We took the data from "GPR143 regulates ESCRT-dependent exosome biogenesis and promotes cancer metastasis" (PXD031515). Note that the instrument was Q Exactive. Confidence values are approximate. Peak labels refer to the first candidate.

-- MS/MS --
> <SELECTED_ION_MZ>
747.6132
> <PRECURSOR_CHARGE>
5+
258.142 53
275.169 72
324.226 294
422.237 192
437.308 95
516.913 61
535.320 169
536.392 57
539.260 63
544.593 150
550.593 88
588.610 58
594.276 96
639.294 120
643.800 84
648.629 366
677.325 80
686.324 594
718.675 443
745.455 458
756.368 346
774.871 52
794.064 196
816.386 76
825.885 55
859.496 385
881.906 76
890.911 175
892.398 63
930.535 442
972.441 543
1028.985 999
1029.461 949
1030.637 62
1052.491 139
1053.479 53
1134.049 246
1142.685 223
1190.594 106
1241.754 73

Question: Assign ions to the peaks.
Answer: 258.142 y2-NH3; 275.169 y2; 324.226 int LPL; 422.237 y3; 437.308 int LPLL; 516.913 b13^3; 535.320 y4; 550.593 b14^3; 594.276 b15^3; 643.800 b11^2; 648.629 b16^3; 686.324 b17^3; 718.675 b18^3; 745.455 y6; 756.368 b19^3; 774.871 b13^2; 794.064 b20^3; 816.386 b14-H2O^2; 859.496 y7; 881.906 b15-H2O^2; 890.911 b15^2; 930.535 y8; 972.441 b16^2; 1028.985 b17^2; 1052.491 b9; 1053.479 b9+i; 1134.049 b19^2; 1142.685 y10; 1190.594 b20^2; 1241.754 y11

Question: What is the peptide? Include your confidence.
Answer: C[Carbamidomethyl]ERGLDHAIPHYVTMYLPLLLVLVANPILFQK, near certain

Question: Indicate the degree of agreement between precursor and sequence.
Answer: Since the calculated m/z is 747.6123, the error works out to +1.2 ppm.

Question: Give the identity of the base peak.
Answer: The peak at m/z 1028.985 is b17^2: the first 17 residues (CERGLDHAIPHYVTMYL), charge 2+.

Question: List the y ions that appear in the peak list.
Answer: y2, y3, y4, y6, y7, y8, y10 and y11.